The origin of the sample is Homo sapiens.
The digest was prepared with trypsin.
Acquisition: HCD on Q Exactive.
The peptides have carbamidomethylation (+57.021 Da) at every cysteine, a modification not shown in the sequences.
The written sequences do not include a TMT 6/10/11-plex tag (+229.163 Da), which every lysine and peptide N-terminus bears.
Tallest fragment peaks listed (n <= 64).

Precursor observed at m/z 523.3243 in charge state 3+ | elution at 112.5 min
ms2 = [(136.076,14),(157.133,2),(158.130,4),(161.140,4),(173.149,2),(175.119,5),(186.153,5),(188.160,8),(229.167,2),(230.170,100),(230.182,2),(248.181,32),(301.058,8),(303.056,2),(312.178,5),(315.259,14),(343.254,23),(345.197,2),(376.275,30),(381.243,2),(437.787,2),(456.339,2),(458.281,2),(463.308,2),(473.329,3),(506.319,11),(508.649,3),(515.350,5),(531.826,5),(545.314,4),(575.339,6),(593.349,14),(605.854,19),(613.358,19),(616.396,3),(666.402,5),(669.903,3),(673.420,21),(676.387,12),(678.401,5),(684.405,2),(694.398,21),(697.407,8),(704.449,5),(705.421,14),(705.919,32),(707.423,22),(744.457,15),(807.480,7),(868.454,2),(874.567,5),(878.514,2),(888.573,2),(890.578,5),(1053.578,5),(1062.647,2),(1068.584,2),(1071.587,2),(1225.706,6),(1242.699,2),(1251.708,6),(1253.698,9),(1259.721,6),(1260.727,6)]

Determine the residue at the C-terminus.
K (lysine).

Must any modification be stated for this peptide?
No reportable modification.

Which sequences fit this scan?
IYSTLAGTRK
Confidence: confident
Runners-up: nothing close

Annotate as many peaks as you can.
136.076 = Imm-Y, 230.170 = tag ion, 315.259 = a_1+, 343.254 = b_1+, 376.275 = y_1+, 381.243 = y_5++, 437.787 = y_6++, 506.319 = b_2+, 515.350 = y_2-NH3+, 531.826 = y_8++, 575.339 = b_3-H2O+, 593.349 = b_3+, 613.358 = y_9++, 616.396 = y_3-NH3+, 666.402 = a_4+, 673.420 = y_4-NH3+, 676.387 = b_4-H2O+, 694.398 = b_4+, 744.457 = y_5-NH3+, 807.480 = b_5+, 874.567 = y_6+, 878.514 = b_6+, 1062.647 = y_8+, 1225.706 = y_9+

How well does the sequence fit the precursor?
The calculated m/z comes out at 523.3239, for an error of +0.7 ppm.

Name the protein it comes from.
Electrogenic aspartate/glutamate antiporter SLC25A12, mitochondrial (SLC25A12, O75746), residues 235 to 244 (shared; other genes: 1).